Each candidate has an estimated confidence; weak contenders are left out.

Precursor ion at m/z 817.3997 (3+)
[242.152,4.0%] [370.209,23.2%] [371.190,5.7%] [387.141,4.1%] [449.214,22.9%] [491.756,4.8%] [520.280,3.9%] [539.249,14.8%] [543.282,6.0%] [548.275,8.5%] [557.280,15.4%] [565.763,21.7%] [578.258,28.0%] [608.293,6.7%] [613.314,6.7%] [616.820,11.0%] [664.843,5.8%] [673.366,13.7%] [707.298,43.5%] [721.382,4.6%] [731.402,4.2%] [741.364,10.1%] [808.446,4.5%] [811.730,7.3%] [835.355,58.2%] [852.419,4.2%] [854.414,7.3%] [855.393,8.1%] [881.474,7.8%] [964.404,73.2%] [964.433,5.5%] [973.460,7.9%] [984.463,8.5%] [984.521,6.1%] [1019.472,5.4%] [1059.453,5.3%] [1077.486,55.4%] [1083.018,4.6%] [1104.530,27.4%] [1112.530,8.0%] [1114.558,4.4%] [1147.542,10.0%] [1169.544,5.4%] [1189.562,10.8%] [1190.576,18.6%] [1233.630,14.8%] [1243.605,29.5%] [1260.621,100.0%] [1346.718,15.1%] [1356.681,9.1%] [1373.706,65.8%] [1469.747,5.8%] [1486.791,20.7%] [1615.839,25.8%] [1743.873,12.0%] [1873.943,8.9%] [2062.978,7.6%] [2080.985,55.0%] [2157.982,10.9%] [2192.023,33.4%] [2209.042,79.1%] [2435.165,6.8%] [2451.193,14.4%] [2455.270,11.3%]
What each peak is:
mz,ion
449.21,y3
578.26,y4
707.30,y5
835.36,y6
964.40,y7
1077.49,y8
539.25,y8(2+)
1190.58,y9
984.46,y15(2+)
2080.99,y16
2209.04,y17
242.15,b2
370.21,b3
881.47,b7
491.76,b8(2+)
557.28,b9(2+)
1260.62,b10
1373.71,b11
1486.79,b12
1615.84,b13
1743.87,b14
1083.02,b17(2+)
1059.45,y8-18
2062.98,y16-18
2192.02,y17-17
548.28,b9-18(2+)
1243.61,b10-17
1356.68,b11-17
1469.75,b12-17
811.73,prec-17(3+)
Matches:
  LQQLFNHTMFILEQEEYQ[-17.0265]R, 0.70

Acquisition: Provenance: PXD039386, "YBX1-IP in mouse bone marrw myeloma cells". The sample was prepared from Mus musculus. Sample conditions: material: bone marrow myeloma cells; treatment: immunoprecipitation with anti-YBX1 antibody; extract: YBX1 immunoprecipitate, in-gel trypsin digest. Protein digestion was performed with trypsin. Spectra were recorded on Q Exactive HF using CID fragmentation.